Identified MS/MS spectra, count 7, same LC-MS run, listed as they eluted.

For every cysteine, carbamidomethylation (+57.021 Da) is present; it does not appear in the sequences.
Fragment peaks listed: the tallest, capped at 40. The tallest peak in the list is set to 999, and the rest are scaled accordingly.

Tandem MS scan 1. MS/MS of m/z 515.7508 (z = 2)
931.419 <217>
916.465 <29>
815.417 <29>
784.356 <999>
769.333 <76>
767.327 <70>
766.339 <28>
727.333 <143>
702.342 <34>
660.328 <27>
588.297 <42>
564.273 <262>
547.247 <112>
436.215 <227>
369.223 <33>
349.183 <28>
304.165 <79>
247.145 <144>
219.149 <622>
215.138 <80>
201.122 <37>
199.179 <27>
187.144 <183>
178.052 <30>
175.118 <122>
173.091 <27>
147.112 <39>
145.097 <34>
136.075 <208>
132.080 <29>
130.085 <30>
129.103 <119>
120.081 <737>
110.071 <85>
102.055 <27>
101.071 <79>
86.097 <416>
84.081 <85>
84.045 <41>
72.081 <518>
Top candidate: VFGYQSSSR (confidence 99%)
Molecular formula: C45H67N13O15; Explained intensity: 75%; Bond coverage: 7 of 8
Matched peaks:
Imm-V	72.081
Imm-Q-NH3	84.045
Imm-Q	101.071
Imm-F	120.081
Imm-Y	136.075
y1	175.118
a2	219.149
b2	247.145
b3	304.165
y3	349.183
y4	436.215
y5-NH3	547.247
y5	564.273
y6	727.333
y7-H2O	766.339
y7-NH3	767.327
y7	784.356
y8	931.419

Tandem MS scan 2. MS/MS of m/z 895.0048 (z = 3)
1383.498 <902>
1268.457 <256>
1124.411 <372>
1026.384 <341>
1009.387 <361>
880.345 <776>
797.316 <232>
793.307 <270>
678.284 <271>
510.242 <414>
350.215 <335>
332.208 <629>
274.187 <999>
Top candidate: HLVCN(deam)GDNDCLDGSDESDCEDVR as its M+1 isotope (confidence 90%)
Molecular formula: C101H156N32O48S3; Explained intensity: 100%; Bond coverage: 12 of 22
Matched peaks:
y2	274.187
b3-H2O	332.208
b3	350.215
b4	510.242
y5	678.284
y6	793.307
b7	797.316
y7	880.345
y8	1009.387
b9	1026.384
y9	1124.411
y11	1268.457
y12	1383.498

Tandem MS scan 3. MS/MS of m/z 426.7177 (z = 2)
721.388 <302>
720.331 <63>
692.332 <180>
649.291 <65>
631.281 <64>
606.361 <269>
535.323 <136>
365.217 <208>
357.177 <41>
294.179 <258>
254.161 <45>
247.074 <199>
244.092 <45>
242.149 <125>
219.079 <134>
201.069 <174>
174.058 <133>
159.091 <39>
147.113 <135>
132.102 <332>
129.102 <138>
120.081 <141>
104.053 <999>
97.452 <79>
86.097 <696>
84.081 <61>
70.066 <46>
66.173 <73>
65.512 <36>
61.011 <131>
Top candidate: MDAGLAFK (confidence 99%)
Molecular formula: C38H61N9O11S; Explained intensity: 73%; Bond coverage: 6 of 7
Matched peaks:
Imm-K-NH3	84.081
Imm-L/I	86.097
Imm-M	104.053
Imm-F	120.081
y1-H2O	129.102
y1	147.113
a2	219.079
int. AGL	242.149
int. DAG	244.092
b2	247.074
y2	294.179
int. DAGL	357.177
y3	365.217
y5	535.323
y6	606.361
y7	721.388

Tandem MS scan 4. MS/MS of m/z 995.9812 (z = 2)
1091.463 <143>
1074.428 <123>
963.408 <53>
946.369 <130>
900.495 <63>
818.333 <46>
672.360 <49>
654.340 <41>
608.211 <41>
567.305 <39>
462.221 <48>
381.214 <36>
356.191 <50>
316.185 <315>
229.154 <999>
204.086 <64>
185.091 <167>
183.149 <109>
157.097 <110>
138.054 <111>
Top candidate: NLQQCDGFQPISTSVSPL (confidence 90%)
Molecular formula: C85H135N23O30S; Explained intensity: 80%; Bond coverage: 5 of 17
Matched peaks:
int. SP-CO	157.097
int. SP	185.091
y2	229.154
y3	316.185
b3	356.191
y7-H2O	672.360
y9	900.495
b8-NH3	946.369
b8	963.408
b9-NH3	1074.428
b9	1091.463

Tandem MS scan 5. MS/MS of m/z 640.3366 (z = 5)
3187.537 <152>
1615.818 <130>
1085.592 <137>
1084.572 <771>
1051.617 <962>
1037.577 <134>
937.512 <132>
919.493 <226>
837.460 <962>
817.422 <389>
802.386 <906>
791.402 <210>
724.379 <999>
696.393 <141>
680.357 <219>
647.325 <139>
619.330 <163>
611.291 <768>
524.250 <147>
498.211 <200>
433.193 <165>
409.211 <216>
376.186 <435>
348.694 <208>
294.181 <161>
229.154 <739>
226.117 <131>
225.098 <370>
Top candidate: LLSHCLLVTLASHHPADFTPAVHASLDKF (confidence 90%)
Molecular formula: C146H225N39O40S; Explained intensity: 53%; Bond coverage: 10 of 28
Matched peaks:
int. SH	225.098
y2	294.181
y3	409.211
int. ASHH	433.193
int. LSHC	498.211
b5	611.291
y6	680.357
b6	724.379
y7	817.422
b7	837.460
b9	1037.577
y10	1084.572
y15	1615.818

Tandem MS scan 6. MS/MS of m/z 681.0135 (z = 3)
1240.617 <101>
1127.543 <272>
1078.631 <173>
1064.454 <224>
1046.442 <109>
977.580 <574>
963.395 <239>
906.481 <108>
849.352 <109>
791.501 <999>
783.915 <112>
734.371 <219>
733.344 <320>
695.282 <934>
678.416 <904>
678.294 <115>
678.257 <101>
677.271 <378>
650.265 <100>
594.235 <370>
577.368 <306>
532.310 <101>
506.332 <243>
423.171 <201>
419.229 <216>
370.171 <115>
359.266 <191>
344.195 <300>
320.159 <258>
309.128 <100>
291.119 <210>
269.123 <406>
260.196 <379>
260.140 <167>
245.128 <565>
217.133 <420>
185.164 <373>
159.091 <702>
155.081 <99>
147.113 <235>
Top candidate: GNHGGGNTPGNTWLTAFVLK (confidence 99%)
Molecular formula: C91H137N27O27; Explained intensity: 73%; Bond coverage: 14 of 19
Matched peaks:
y1	147.113
int. PG	155.081
Imm-W	159.091
y2	260.196
int. PGN	269.123
b3-H2O	291.119
b3	309.128
int. TAF	320.159
y3	359.266
int. GNTP	370.171
int. TAFV	419.229
b5	423.171
y4	506.332
y5	577.368
b7	594.235
b8-H2O	677.271
b8-NH3	678.257
y6	678.416
b8	695.282
y7	791.501
b10	849.352
b11	963.395
y8	977.580
b12-H2O	1046.442
b12	1064.454
y9	1078.631

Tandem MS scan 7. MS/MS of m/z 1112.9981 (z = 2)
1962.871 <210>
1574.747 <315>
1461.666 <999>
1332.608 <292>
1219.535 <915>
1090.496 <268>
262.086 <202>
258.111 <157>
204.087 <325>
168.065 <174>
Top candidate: TCSVSDIEIENGFFSESFR as its M+1 isotope (confidence 90%)
Molecular formula: C96H142N24O35S; Explained intensity: 78%; Bond coverage: 6 of 18
Matched peaks:
b2	262.086
y9	1090.496
y10	1219.535
y11	1332.608
y12	1461.666
y13	1574.747

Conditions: Proteins were digested with trypsin. The mass spectrometer was Q Exactive Plus.